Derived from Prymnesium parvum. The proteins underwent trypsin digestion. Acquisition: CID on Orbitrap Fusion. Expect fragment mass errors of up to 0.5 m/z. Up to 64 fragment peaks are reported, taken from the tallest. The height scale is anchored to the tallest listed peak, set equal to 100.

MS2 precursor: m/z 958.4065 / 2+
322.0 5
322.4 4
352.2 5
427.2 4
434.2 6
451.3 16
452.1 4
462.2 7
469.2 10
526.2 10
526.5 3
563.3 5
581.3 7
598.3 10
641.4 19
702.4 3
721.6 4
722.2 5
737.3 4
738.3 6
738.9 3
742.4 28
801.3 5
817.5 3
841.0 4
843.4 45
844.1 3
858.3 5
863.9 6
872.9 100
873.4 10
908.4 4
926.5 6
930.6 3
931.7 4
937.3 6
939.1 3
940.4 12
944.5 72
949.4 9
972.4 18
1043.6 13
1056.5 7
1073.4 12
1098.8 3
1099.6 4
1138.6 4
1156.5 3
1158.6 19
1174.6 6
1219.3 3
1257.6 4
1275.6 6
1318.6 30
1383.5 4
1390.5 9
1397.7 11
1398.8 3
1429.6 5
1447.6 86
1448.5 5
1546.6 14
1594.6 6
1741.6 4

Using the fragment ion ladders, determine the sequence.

In neutral form, the 2+ precursor at m/z 958.4065 has a mass of 1914.798 Da.

From the C-terminus, the y series, with water plus one proton (19.018) as its origin:
y 526.2: +507.2 = a gap of unknown composition
y 641.4: +115.2 = D
y 742.4: +101.0 = T
y 843.4: +101.0 = T
y 944.5: +101.1 = T
y 1043.6: +99.1 = V
y 1158.6: +115.0 = D
y 1318.6: +160.0 = C(+57.02)
y 1447.6: +129.0 = E
y 1546.6: +99.0 = V
Between the last y ion and the whole peptide (MH+): 369.2 = a gap of unknown composition

b ladder as read from the N-terminus, with a proton (1.007) as the base:
b 598.3: +597.3 = a gap of unknown composition
b 873.4: +275.1 = a gap (could be C(+57.02) + D, or F + K/Q, or K/Q + M(+15.99), in either order)
b 972.4: +99.0 = V
b 1073.4: +101.0 = T
b 1174.6: +101.2 = T
b 1275.6: +101.0 = T
b 1390.5: +114.9 = D
b 1594.6: +204.1 = a gap (could be F + G, or G + M(+15.99), in either order)
b 1741.6: +147.0 = F
Gap from the last b ion to MH+ - H2O: 156.2 = R

Partial sequence: <gap 369.2>VEC[Carbamidomethyl]DVTTTD<gap 204.1>FR.

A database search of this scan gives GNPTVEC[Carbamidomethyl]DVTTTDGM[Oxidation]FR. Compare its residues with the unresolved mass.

GNPT weighs 369.165, for the gap of 369.2.
GM[Oxidation] weighs 204.057, for the gap of 204.1.
Total: 1914.809 Da calculated, 1914.798 Da from the precursor.

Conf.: confident, 99%
Ion assignments:
y4 526.2
y5 641.4
y6 742.4
y7 843.4
y8 944.5
y9 1043.6
y10 1158.6
y11 1318.6
y12 1447.6
y13 1546.6
y15 2+ 872.9
b6 598.3
b8 873.4
b9 972.4
b10 1073.4
b11 1174.6
b12 1275.6
b13 1390.5
b15 1594.6
b16 1741.6
y8-H2O 926.5
y15-H2O 2+ 863.9
b4-H2O 352.2
b6-NH3 581.3
b10-NH3 1056.5
b11-H2O 1156.5
b12-H2O 1257.6
b5-H2O or y3-H2O 451.3
y3 or b5 469.2
p-H2O 2+ 949.4
y12 isotope 1448.5